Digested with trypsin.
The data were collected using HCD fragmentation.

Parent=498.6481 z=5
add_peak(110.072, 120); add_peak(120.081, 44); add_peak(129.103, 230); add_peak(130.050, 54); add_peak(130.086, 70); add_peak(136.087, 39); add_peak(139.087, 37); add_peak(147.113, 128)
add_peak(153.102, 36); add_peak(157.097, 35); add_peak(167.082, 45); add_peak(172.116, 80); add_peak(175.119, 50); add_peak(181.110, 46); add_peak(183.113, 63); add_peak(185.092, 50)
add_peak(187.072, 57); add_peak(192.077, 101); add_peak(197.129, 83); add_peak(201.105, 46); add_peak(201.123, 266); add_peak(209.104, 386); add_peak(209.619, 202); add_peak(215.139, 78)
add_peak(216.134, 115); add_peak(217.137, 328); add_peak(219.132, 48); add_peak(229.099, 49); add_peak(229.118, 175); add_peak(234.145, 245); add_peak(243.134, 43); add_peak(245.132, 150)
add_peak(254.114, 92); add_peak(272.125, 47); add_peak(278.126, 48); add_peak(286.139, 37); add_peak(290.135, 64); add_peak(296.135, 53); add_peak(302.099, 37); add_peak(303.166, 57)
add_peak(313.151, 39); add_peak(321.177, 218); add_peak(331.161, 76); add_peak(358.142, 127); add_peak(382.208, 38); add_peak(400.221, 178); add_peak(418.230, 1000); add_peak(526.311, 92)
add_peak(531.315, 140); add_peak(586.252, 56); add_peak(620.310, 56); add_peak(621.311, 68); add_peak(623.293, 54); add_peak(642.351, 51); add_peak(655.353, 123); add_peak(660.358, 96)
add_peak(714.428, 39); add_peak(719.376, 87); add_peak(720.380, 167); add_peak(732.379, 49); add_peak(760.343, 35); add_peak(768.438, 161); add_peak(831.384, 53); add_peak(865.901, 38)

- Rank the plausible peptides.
  AHSVNNHAKPMEIDGEVEIPSSK, confident

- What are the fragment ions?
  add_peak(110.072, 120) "Imm-H"; add_peak(120.081, 44) "?"; add_peak(129.103, 230) "y1-H2O"; add_peak(130.050, 54) "?"; add_peak(130.086, 70) "y1-NH3"; add_peak(136.087, 39) "?"; add_peak(139.087, 37) "?"; add_peak(147.113, 128) "y1"
add_peak(153.102, 36) "?"; add_peak(157.097, 35) "internal-PS-CO"; add_peak(167.082, 45) "internal-PS-H2O"; add_peak(172.116, 80) "?"; add_peak(175.119, 50) "?"; add_peak(181.110, 46) "a2"; add_peak(183.113, 63) "?"; add_peak(185.092, 50) "internal-PS"
add_peak(187.072, 57) "internal-GE"; add_peak(192.077, 101) "?"; add_peak(197.129, 83) "?"; add_peak(201.105, 46) "y4-NH3++"; add_peak(201.123, 266) "internal-ID-CO"; add_peak(209.104, 386) "b2"; add_peak(209.619, 202) "y4++"; add_peak(215.139, 78) "internal-EI-CO"
add_peak(216.134, 115) "y2-H2O"; add_peak(217.137, 328) "?"; add_peak(219.132, 48) "?"; add_peak(229.099, 49) "internal-PM"; add_peak(229.118, 175) "internal-ID"; add_peak(234.145, 245) "y2"; add_peak(243.134, 43) "internal-EI"; add_peak(245.132, 150) "?"
add_peak(254.114, 92) "internal-PSS-H2O"; add_peak(272.125, 47) "internal-PSS"; add_peak(278.126, 48) "b3-H2O"; add_peak(286.139, 37) "internal-IDG"; add_peak(290.135, 64) "?"; add_peak(296.135, 53) "b3"; add_peak(302.099, 37) "internal-DGE"; add_peak(303.166, 57) "y3-H2O"
add_peak(313.151, 39) "?"; add_peak(321.177, 218) "y3"; add_peak(331.161, 76) "?"; add_peak(358.142, 127) "internal-PME"; add_peak(382.208, 38) "?"; add_peak(400.221, 178) "y4-H2O"; add_peak(418.230, 1000) "y4"; add_peak(526.311, 92) "?"
add_peak(531.315, 140) "y5"; add_peak(586.252, 56) "internal-PMEID"; add_peak(620.310, 56) "?"; add_peak(621.311, 68) "?"; add_peak(623.293, 54) "b6"; add_peak(642.351, 51) "y6-H2O"; add_peak(655.353, 123) "?"; add_peak(660.358, 96) "y6"
add_peak(714.428, 39) "?"; add_peak(719.376, 87) "?"; add_peak(720.380, 167) "?"; add_peak(732.379, 49) "?"; add_peak(760.343, 35) "b7"; add_peak(768.438, 161) "?"; add_peak(831.384, 53) "b8"; add_peak(865.901, 38) "b16++"

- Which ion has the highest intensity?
  m/z 418.230 corresponds to y4, i.e. the last 4 residues (PSSK), charge 1+.

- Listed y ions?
  y1, y2, y3, y4, y5 and y6.

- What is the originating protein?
  F-box-like/WD repeat-containing protein TBL1X (TBL1X, O60907), residues 202 to 224.